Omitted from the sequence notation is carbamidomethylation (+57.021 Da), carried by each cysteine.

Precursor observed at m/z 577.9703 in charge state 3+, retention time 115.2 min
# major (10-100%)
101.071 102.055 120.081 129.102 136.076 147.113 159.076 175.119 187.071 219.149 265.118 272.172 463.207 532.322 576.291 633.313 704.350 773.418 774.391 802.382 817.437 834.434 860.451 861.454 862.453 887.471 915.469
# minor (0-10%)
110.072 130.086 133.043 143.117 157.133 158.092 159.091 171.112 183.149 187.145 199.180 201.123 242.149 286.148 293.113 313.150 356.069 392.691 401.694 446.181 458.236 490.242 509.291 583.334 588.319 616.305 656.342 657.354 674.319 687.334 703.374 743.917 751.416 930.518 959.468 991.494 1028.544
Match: DAFRPSQILAGLCQR - 0.99
Mods: only the fixed ones | Molecular formula: C74H122N24O22S | Error: +0.3 ppm | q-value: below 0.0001 | Species: Mus musculus | Measured neutral mass: 1730.889 Da | Residues whose order the peaks leave open: D1-A2, F3-R4, P5-S6, C13-Q14
Annotation: 704.350 (y6) | 633.313 (y5) | 120.081 (F immonium) | 802.382 (b7) | 915.469 (b8) | 817.437 (y7) | 887.471 (a8) | 463.207 (y3) | 175.119 (y1) | 159.076 (a2) | 101.071 (Q immonium) | 187.071 (b2) | 774.391 (a7) | 576.291 (y4) | 773.418 (y13²⁺) | 392.691 (b7-H2O²⁺) | 458.236 (b8²⁺) | 143.117 (internal GL-CO) | 313.150 (internal PSQ) | 1028.544 (b9) | 490.242 (b4) | 401.694 (b7²⁺) | 446.181 (y3-NH3) | 242.149 (internal QI) | 171.112 (internal GL) | 930.518 (y8) | 158.092 (y1-NH3) | 133.043 (C(cam) immonium) | 674.319 (b6) | 286.148 (y2-NH3)

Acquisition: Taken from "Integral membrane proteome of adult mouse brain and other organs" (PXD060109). The sample was sourced from Mus musculus. Sample details: genotype: wild type; material: bladder; extract: integral membrane fraction (carbonate-extracted); time: adult. Protease used: trypsin.